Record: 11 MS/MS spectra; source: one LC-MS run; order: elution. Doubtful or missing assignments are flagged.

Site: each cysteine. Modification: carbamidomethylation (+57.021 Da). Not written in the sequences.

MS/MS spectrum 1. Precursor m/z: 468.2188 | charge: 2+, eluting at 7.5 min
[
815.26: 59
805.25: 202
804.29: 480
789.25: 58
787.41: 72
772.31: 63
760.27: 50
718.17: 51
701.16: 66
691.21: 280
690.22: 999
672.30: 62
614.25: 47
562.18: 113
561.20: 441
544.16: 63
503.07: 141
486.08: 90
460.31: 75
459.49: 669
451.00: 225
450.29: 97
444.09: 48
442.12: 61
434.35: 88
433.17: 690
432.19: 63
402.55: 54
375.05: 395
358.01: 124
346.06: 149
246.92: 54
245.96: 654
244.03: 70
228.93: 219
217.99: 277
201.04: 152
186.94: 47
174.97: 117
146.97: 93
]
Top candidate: MNEQSQAK
ID confidence: 99%
Formula: C36H62N12O15S
Bond coverage: 7 of 7
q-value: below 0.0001
Source protein: Iron-sulfur cluster carrier protein (mrp, P0AF08)
Stretches of unproven order: none
Ions assigned:
690.22  y6
433.17  y4
459.49  precursor-H2O++
245.96  b2
804.29  y7
561.20  y5
375.05  b3
691.21  y6 isotope
217.99  y2 or a2
228.93  b2-NH3
805.25  y7 isotope
201.04  y2-NH3
346.06  y3
503.07  b4
358.01  b3-NH3
562.18  y5 isotope
146.97  y1
486.08  b4-NH3
434.35  y4 isotope
701.16  b6-NH3
544.16  y5-NH3
772.31  b7-NH3
672.30  y6-H2O
789.25  b7
402.55  y7++
718.17  b6

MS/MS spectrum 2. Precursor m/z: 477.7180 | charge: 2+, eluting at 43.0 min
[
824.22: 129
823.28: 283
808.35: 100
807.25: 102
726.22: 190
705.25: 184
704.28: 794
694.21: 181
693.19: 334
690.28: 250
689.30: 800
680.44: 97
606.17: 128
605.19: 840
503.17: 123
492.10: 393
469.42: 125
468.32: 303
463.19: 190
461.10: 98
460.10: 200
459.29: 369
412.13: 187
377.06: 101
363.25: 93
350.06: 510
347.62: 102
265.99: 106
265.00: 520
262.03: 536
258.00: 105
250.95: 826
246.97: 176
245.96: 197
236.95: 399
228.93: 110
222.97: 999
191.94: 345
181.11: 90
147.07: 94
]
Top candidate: MPSYVDDK
ID confidence: 98%
Formula: C41H63N9O15S
Bond coverage: 5 of 7
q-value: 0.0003
Source protein: Uncharacterized protein YfdI (yfdI, P76507)
Stretches of unproven order: S3-V5
Ions assigned:
262.03  y2
693.19  b6
468.32  precursor-H2O++
823.28  y7
726.22  y6
412.13  y7++
694.21  b6 isotope
824.22  y7 isotope
228.93  b2
377.06  y3
147.07  y1

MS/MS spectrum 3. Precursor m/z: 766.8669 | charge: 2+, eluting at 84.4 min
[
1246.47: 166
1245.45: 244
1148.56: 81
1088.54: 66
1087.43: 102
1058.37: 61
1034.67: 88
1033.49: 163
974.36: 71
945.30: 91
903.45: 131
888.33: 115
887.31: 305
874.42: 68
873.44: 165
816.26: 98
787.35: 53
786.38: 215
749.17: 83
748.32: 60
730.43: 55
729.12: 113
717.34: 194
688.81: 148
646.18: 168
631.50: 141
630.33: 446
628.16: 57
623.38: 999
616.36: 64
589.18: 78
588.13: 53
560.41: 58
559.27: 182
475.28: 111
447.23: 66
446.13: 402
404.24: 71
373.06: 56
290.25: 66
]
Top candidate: VGMPDCSGVALGVDR
ID confidence: 99%
Formula: C62H105N19O22S2
Bond coverage: 11 of 14
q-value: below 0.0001
Source protein: Elongation factor P--(R)-beta-lysine ligase (epmA, P0A8N9)
Stretches of unproven order: G8-V9, G12-V13, D14-R15
Ions assigned:
623.38  y12++
630.33  y6
446.13  y4
1245.45  y12
786.38  y8
717.34  y14++
559.27  y5
1246.47  y12 isotope
873.44  y9
1033.49  y10
688.81  y13++
631.50  y6 isotope
903.45  b9
729.12  b7-H2O
1087.43  b11
1034.67  y10 isotope
1148.56  y11
974.36  b10
874.42  y9 isotope
1088.54  b11 isotope
290.25  y2
447.23  y4 isotope
560.41  y5 isotope
787.35  y8 isotope

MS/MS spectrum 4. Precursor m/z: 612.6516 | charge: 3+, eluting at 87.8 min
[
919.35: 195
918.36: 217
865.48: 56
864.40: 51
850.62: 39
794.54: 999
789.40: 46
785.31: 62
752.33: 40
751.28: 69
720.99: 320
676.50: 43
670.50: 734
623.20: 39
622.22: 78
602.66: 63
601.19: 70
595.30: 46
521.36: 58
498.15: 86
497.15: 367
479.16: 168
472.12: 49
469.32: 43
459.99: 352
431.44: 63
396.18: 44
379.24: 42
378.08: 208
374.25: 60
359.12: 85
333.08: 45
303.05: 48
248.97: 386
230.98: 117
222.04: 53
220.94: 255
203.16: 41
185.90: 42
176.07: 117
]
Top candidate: FTFTPPQGVTVDDQRK
ID confidence: 90%
Formula: C82H126N22O26
Bond coverage: 4 of 15
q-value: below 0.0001
Source protein: Outer-membrane lipoprotein carrier protein (lolA, P61318)
Stretches of unproven order: F1-T2, P5-Q14, R15-K16
Ions assigned:
794.54  y14++
670.50  y12++
248.97  b2
497.15  b4
720.99  y13++
220.94  a2
378.08  b3-H2O
479.16  b4-H2O or b9-H2O++
230.98  b2-H2O
498.15  b4 isotope
303.05  y2
396.18  b3
379.24  b3-H2O isotope

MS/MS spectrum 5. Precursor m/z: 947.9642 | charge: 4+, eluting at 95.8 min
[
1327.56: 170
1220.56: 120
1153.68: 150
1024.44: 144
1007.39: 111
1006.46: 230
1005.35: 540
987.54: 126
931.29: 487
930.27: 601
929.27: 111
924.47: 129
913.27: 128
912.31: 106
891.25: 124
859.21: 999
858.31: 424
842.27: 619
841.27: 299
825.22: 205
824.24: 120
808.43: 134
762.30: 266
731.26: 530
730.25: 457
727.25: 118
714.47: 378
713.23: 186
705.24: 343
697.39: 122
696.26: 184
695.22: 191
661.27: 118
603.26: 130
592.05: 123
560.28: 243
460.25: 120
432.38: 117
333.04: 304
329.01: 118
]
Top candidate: LQDSKGNDTDTYALKDTNGNLYAADVNETTGAVSVK
ID confidence: 90%
Formula: C159H254N44O63
Bond coverage: 8 of 35
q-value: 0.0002
Source protein: Flagellin (fliC, P04949)
Stretches of unproven order: L1-D8, T9-A13, L14-V26, G31-V33, S34-K36
Ions assigned:
1005.35  y10
858.31  b8
705.24  b13++
333.04  y3
841.27  b8-NH3
762.30  y8
560.28  y6
1006.46  y10 isotope
891.25  y9
661.27  y7
329.01  a3

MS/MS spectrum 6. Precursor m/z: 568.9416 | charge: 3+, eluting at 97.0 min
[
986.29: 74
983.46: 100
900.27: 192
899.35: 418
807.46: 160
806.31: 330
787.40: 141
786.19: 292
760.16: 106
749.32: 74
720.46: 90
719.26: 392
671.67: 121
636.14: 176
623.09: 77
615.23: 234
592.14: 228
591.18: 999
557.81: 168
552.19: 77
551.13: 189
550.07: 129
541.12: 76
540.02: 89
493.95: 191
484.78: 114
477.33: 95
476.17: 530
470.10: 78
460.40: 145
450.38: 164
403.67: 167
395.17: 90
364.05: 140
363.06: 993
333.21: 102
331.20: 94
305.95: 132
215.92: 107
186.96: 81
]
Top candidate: DAADHIYLSQDLGMR
ID confidence: 99%
Formula: C72H113N21O25S
Bond coverage: 9 of 14
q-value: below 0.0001
Source protein: Alpha-D-glucose 1-phosphate phosphatase YihX (yihX, P0A8Y3)
Stretches of unproven order: D1-A2, A3-I6, M14-R15
Ions assigned:
591.18  y5
363.06  y3
476.17  y4
899.35  b8
719.26  y6
806.31  y7
786.19  b7
615.23  b11++
592.14  y5 isotope
900.27  b8 isotope
493.95  b9++
557.81  b10++
403.67  y7++
450.38  b8++
807.46  y7 isotope
460.40  y8++
364.05  y3 isotope
305.95  y2
671.67  b12++
484.78  b9-H2O++
760.16  y13++
477.33  y4 isotope
186.96  b2
623.09  b6
986.29  b9

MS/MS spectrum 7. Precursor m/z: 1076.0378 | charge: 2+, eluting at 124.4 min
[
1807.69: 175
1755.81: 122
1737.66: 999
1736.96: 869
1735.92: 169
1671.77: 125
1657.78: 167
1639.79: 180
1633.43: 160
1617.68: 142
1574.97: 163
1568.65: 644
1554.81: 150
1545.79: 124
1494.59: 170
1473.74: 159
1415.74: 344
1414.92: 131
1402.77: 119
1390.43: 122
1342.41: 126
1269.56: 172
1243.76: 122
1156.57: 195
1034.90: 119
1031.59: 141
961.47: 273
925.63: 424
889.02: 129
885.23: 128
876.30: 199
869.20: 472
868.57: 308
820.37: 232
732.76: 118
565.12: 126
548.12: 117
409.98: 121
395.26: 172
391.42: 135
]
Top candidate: DSVIPAPEEGETATFIYVGR
ID confidence: 90%
Formula: C96H147N23O33
Bond coverage: 6 of 19
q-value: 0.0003
Source protein: Lipopolysaccharide 1,6-galactosyltransferase (waaB, P27127)
Stretches of unproven order: D1-V3, P7-G10, E11-I16, Y17-R20
Ions assigned:
1736.96  y16
1568.65  y14
869.20  y16++
925.63  y17++
820.37  y15++
1156.57  y10
1639.79  y15
1657.78  b16

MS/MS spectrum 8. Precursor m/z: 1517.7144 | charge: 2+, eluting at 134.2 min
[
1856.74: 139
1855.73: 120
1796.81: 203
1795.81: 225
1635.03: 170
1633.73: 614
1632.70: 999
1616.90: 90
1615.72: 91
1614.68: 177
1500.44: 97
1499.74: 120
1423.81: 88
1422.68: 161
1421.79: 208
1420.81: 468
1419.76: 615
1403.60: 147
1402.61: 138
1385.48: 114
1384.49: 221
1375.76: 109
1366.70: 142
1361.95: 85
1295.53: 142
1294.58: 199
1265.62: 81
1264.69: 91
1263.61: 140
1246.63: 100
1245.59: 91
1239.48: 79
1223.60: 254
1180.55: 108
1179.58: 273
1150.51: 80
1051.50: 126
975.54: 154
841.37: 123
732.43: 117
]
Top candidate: YDVSTTGTGGGGGEYPLQDGFGWTNGVTLK
ID confidence: 90%
Formula: C134H196N34O47
Bond coverage: 8 of 29
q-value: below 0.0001
Source protein: Putative periplasmic trehalase (treA, Q8XDH7)
Stretches of unproven order: Y1-E14, G20-F21, G22-W23, T24-K30
Ions assigned:
1632.70  y15
1633.73  y15 isotope
1179.58  y11
1795.81  y16
1384.49  b15-H2O
1796.81  y16 isotope
1294.58  y12
1422.68  y13
975.54  y9
1403.60  b15 isotope
1295.53  y12 isotope
1856.74  b19 isotope
1402.61  b15
1499.74  b16
1855.73  b19
732.43  y7
1385.48  b15-H2O isotope
1180.55  y11 isotope
1423.81  y13 isotope
1239.48  b14

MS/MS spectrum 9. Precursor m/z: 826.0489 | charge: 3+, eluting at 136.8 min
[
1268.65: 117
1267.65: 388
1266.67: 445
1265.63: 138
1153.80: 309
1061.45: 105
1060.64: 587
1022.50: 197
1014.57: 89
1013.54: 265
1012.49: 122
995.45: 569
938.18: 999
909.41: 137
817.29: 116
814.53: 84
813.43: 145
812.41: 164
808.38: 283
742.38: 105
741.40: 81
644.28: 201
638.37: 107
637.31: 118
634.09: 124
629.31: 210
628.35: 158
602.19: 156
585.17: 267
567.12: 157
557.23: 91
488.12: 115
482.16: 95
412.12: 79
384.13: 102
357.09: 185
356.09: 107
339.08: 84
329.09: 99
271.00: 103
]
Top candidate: GLGEMNPEQLWETTMDPESRR
ID confidence: 90%
Formula: C103H162N30O37S2
Bond coverage: 6 of 20
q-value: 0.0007
Source protein: DNA gyrase subunit B (gyrB, P0AES7)
Stretches of unproven order: G1-L2, G3-E4, P7-W11, E12-D16, P17-R21
Ions assigned:
938.18  y15++
1060.64  y17++
995.45  y16++
1153.80  y19++
585.17  b6-NH3
644.28  y5
357.09  b4
628.35  b11++
602.19  b6
488.12  b5
742.38  y6-NH3
329.09  a4
339.08  b4-H2O
741.40  y6-H2O

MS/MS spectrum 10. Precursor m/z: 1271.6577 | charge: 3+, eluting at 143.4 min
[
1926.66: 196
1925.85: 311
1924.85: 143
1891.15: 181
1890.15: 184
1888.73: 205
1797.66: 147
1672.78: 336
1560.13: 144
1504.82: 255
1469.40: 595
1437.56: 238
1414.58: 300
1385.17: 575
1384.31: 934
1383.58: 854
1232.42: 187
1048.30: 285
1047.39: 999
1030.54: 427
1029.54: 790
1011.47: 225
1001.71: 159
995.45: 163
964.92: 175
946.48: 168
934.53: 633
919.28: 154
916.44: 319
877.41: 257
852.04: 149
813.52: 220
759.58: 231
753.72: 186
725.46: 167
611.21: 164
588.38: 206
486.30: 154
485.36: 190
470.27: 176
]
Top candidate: LAEIYSEAGLPDGVFNVLPGVGAETGQYLTEHPGIAK
ID confidence: 60%
Ions assigned:
1047.39  b10
1383.58  y27++
1029.54  b10-H2O
934.53  b9
1030.54  b10-H2O isotope
916.44  b9-H2O
1414.58  y13
1048.30  b10 isotope
877.41  b8
1888.73  b18
485.36  y5
852.04  y25+++ or y8
1560.13  y31-H2O++ or y31-NH3++
1924.85  y19

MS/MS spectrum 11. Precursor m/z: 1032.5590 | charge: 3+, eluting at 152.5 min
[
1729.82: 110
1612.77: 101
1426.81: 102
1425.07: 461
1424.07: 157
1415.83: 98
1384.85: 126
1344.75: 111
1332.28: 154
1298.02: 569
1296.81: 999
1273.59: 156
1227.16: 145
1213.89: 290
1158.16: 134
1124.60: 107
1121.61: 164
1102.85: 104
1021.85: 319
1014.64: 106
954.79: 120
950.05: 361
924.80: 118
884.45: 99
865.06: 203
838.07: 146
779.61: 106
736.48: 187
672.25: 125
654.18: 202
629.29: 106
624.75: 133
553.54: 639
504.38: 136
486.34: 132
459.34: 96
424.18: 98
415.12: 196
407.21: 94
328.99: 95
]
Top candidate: TM[+15.9949]PSAPAPDGLPSETQIAQSLAHLLPPVLK
ID confidence: 90%
Formula: C138H227N35O43S
Bond coverage: 8 of 29
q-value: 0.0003
Source protein: Acyl-CoA thioesterase 2 (tesB, P0AGG3)
Stretches of unproven order: T1-M2, P3-S4, P6-A7, P8-D9, G10-L11, P12-H23, P26-K30
Ions assigned:
1296.81  y25++
553.54  y5
950.05  y28+++
1021.85  y19++
865.06  y16++ or y25+++
1332.28  y26++
504.38  b5
486.34  b5-H2O
672.25  b7
779.61  y7
884.45  b9

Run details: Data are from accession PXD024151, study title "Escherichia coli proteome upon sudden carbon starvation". Derived from Escherichia coli. Sample conditions: material: cells. The digesting enzyme was trypsin. Instrument and fragmentation method: LTQ Orbitrap Elite, CID. The fragment scans are low resolution (about ±0.5 m/z).